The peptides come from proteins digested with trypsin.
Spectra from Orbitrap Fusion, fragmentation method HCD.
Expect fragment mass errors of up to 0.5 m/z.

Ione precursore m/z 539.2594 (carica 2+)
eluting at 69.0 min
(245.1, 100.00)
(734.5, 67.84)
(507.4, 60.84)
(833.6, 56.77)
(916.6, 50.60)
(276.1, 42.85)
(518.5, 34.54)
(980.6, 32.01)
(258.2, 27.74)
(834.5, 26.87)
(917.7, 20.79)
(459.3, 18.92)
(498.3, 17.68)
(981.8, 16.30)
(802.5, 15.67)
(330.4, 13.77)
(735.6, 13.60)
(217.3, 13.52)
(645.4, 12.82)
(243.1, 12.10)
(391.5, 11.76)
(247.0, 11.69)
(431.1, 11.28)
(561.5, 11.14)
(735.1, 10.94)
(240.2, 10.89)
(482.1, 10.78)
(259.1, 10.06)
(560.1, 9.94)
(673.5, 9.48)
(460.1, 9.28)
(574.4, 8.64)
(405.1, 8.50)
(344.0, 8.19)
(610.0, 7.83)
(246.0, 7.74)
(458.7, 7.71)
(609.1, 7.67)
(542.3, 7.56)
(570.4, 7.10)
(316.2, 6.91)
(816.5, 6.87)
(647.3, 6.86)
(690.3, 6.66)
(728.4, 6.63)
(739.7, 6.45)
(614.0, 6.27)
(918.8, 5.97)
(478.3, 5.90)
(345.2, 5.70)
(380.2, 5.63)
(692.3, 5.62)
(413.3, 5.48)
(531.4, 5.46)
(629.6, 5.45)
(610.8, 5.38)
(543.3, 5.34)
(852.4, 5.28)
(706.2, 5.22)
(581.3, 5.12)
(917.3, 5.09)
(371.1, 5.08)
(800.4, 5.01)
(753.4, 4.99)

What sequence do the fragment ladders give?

Neutral mass 1076.504 Da (precursor m/z 539.2594, 2+).

The y ions, taken from the C-terminus, build up from water plus a proton (19.018):
y2 276.1: +257.1 = a gap that may be A + W, or E + K/Q, or R + T (this step gives no order)
y4 518.5: +242.4 = a gap that may be E + L/I, or K/Q + N (this step gives no order)
y5 647.3: +128.8 = E
y6 734.5: +87.2 = S
y7 833.6: +99.1 = V
y8 980.6: +147.0 = a mass that would fit F, or M(+15.99)
Gap between the last y ion and the whole peptide (MH+): 96.9 = P

b series (read from the N-terminus; start 1.007, a proton):
b2 245.1: +244.1 = a gap that may be D + E, or F + P, or L/I + M, or M(+15.99) + P (this step gives no order)
b3 344.0: +98.9 = V
b(n) 673.5: +329.5 = a gap (residues unknown)
b(n) 802.5: +129.0 = E
Difference between MH+ less water and the last b ion: 257.0 = a gap that may be A + W, or E + K/Q, or R + T (this step gives no order)

Joining the ladders at b 673.5 and y 518.5: 113.5 = L/I

From these steps alone: P[147.0]VSELE[257.1]. Read L as L or I.

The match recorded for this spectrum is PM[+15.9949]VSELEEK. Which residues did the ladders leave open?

- M[+15.9949]: calculated 147.035, observed 147.0
- EK: calculated 257.138, observed 257.1
Total: 1076.506 Da calculated, 1076.504 Da from the precursor.

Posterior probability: 0.99
Labelled peaks: 217.3 -> a2, 245.1 -> b2, 258.2 -> y2-H2O, 276.1 -> y2, 316.2 -> a3, 344.0 -> b3, 413.3 -> b4-H2O, 518.5 -> y4, 542.3 -> b5-H2O, 645.4 -> a6, 647.3 -> y5, 673.5 -> b6, 734.5 -> y6, 802.5 -> b7, 816.5 -> y7-NH3, 833.6 -> y7, 834.5 -> y7 iso1, 980.6 -> y8